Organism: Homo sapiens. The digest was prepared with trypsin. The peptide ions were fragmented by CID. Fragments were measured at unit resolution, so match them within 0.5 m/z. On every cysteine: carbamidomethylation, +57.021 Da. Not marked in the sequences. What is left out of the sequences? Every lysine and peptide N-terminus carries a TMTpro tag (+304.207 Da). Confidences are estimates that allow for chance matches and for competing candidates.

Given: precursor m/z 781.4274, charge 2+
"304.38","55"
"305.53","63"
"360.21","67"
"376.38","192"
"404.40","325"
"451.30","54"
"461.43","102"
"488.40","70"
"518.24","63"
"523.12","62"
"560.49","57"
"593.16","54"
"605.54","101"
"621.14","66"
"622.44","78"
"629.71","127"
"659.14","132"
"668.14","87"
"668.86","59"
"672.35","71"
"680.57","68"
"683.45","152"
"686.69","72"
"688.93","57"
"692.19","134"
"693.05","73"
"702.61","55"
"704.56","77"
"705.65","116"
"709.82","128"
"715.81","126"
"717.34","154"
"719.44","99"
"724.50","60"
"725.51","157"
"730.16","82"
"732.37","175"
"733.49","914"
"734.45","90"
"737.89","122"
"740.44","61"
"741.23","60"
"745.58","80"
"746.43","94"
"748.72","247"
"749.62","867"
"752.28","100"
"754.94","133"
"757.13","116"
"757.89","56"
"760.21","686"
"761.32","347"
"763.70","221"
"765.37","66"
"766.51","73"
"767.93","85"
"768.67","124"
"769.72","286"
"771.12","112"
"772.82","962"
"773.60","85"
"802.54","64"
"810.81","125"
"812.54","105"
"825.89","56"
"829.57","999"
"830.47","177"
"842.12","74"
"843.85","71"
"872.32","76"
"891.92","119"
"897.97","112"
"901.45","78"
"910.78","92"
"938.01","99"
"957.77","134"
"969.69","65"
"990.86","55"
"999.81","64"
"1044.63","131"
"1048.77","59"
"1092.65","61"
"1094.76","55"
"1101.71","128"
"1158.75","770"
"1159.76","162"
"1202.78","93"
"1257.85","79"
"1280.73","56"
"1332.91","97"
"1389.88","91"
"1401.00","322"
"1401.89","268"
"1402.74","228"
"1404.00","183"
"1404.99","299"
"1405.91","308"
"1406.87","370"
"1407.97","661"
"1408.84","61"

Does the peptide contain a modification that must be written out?
No modification to report.

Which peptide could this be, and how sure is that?
VGGSQPPFQGQR
Probability: 99%

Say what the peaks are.
- 360.21: y3 +GQR
- 488.40: y4 +Q
- 732.37: y6 +PF
- 829.57: y7 +P
- 957.77: y8 +Q
- 1044.63: y9 +S
- 1101.71: y10 +G
- 1158.75: y11 +G
- 404.40: b1 +V
- 461.43: b2 +G
- 518.24: b3 +G
- 605.54: b4 +S
- 733.49: b5 +Q
- 1202.78: b9
- 376.38: a1
- 705.65: a5
- 802.54: a6
- 812.54: b6-H2O or y7-NH3
- 772.82: parent-H2O^2
- 734.45: b5 iso1
- 1159.76: y11 iso1